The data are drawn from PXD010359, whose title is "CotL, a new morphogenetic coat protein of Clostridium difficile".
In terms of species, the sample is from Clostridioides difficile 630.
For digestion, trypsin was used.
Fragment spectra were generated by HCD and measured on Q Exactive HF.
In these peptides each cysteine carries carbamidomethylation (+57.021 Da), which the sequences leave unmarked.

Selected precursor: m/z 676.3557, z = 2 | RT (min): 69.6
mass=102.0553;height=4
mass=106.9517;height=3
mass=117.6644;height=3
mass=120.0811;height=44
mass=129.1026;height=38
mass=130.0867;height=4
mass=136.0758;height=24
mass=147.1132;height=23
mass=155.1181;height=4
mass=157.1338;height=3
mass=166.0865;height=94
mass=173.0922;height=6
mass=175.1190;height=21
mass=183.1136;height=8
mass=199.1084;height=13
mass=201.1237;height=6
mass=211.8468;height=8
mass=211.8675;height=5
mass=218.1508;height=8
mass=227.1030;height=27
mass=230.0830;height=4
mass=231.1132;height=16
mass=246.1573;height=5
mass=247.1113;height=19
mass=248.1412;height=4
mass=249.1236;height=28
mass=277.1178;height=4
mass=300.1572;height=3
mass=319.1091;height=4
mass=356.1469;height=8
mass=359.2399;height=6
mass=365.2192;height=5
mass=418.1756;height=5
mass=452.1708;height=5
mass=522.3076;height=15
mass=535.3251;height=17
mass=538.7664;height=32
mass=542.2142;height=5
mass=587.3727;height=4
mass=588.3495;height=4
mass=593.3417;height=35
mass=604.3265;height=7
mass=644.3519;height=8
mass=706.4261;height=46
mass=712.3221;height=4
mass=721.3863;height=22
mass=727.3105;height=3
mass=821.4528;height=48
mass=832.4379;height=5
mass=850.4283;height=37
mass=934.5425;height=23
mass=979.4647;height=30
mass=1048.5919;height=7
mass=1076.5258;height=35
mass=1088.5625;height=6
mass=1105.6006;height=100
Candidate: VM(+15.99)GNLDIAYLAR
Probability: 99%
Competing matches: none
PTMs: oxidation on M2
Molecular formula: C59H98N16O18S
Intensity explained: 38%
Cleavages seen: 9 of 11
Protein: Flavodoxin/ferredoxin oxidoreductase beta subunit (CD630_24280, Q182B2)
Position in protein: 160-171
Measured neutral mass: 1350.697 Da
Order not shown by the fragments: V1-M2, G3-N4
Fragment matches: 136.0758 imm Y, 175.1190 y1, 183.1136 b2-CH4SO, 246.1573 y2, 247.1113 b2, 300.1572 internal-DIA, 319.1091 internal-M(+15.99)GN, 359.2399 y3, 418.1756 b4, 522.3076 y4, 593.3417 y5, 706.4261 y6, 821.4528 y7, 934.5425 y8, 1105.6006 y10